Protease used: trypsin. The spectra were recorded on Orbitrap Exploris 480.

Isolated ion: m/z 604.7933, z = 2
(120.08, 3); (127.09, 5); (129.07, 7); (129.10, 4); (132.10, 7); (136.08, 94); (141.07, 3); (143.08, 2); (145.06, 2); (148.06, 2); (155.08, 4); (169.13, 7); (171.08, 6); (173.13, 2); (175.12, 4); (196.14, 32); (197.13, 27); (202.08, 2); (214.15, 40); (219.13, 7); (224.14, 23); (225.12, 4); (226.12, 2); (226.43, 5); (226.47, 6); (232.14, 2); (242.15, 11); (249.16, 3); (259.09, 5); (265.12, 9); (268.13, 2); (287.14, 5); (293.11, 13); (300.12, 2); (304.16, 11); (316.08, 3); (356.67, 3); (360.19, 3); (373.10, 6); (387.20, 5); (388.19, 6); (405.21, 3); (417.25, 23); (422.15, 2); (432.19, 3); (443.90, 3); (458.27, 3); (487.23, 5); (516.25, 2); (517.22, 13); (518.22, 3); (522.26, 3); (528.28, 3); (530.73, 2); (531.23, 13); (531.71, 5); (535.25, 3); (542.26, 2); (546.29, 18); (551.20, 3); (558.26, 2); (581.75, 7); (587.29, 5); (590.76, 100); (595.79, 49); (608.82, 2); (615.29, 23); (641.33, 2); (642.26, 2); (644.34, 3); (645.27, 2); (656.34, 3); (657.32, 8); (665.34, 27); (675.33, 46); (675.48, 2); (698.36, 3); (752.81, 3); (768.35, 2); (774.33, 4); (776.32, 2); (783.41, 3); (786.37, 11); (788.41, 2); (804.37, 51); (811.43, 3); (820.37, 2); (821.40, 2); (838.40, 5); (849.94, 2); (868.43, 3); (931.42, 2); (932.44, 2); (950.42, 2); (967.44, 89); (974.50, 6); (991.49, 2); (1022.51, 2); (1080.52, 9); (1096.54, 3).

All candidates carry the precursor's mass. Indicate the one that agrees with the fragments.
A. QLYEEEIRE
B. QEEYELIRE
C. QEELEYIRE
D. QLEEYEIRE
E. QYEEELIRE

QLYEEEIRE, choice A. Matched b and y fragment ions: 10 for A, 4 for B, 4 for C, 8 for D and 5 for E.

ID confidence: 99%
Interpreted peaks:
m/z 136.08: immonium Y
m/z 967.44: y7+
m/z 804.37: y6+
m/z 595.79: p-H2O++
m/z 675.33: y5+
m/z 214.15: a2+
m/z 417.25: y3+
m/z 224.14: b2-H2O+
m/z 546.29: y4+
m/z 517.22: b4-NH3+
m/z 293.11: internal YE
m/z 242.15: b2+
m/z 304.16: y2+
m/z 786.37: y6-H2O+
m/z 1080.52: y8+
m/z 265.12: internal YE-CO
m/z 657.32: y5-H2O+
m/z 388.19: b3-NH3+
m/z 259.09: internal EE
m/z 287.14: y2-NH3+
m/z 387.20: b3-H2O+
m/z 774.33: b6-H2O+
m/z 225.12: b2-NH3+
m/z 551.20: internal YEEE
m/z 405.21: b3+
m/z 528.28: y4-H2O+
m/z 522.26: b8-H2O++
m/z 516.25: b4-H2O+
m/z 148.06: y1+
m/z 950.42: y7-NH3+
m/z 422.15: internal YEE